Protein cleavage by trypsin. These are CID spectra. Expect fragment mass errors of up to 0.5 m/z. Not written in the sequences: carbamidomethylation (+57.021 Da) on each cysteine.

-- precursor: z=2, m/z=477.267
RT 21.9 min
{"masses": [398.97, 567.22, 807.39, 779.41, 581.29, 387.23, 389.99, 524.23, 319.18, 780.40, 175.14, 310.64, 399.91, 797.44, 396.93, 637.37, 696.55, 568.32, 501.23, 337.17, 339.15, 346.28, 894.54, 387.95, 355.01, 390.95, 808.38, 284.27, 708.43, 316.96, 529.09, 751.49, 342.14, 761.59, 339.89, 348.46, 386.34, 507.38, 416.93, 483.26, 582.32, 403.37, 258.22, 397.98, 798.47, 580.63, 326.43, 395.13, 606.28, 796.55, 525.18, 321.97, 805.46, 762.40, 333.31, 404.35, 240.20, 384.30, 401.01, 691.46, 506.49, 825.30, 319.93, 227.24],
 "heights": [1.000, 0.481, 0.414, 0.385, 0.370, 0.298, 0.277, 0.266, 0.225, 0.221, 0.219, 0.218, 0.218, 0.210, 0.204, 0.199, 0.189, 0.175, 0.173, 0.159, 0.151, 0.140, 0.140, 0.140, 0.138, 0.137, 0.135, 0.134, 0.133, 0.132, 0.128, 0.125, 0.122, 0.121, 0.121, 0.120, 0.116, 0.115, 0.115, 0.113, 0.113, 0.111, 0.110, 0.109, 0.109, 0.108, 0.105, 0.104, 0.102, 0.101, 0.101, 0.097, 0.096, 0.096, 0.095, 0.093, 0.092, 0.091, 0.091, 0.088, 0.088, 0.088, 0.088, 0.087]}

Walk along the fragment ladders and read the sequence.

From precursor m/z 477.267 and charge 2+, the neutral mass comes to 952.519 Da.

y series, read from the C-terminus, beginning at water plus a proton (19.018):
y1 175.14: +156.12 = R
y(n) 567.22: +392.08 = an open gap
y(n) 797.44: +230.22 = perhaps D + D, or E + T, or M + V (order unknown)
Step from the final y ion to the whole peptide (MH+): 156.09 = R

b fragments, read from the N-terminus, starting with one proton (1.007):
b2 258.22: +257.21 = perhaps A + W, or C(+57.02) + P, or E + K/Q, or R + T (order unknown)
b3 387.23: +129.01 = E
b4 524.23: +137.00 = H
b5 637.37: +113.14 = L/I
b6 708.43: +71.06 = A
b7 779.41: +70.98 = A
Between the last b ion and the whole peptide (MH+ - H2O): 156.11 = R

Given the precursor mass, the b ion at 258.22 and the y ion at 797.44 break bonds that are 101.13 apart: T

RTEHLAAR is the matched peptide, and its calculated mass is 952.520 Da. These steps cannot tell L from I.

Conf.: confident
Marked peaks: y1+ (175.14), b2-H2O+ (240.20), b2+ (258.22), y5++ (284.27), b3+ (387.23), y7++ (398.97), b4+ (524.23), b4+ isotope (525.18), y5+ (567.22), y5+ isotope (568.32), b5+ (637.37), b6+ (708.43), b7+ (779.41), y7+ (797.44), y7+ isotope (798.47)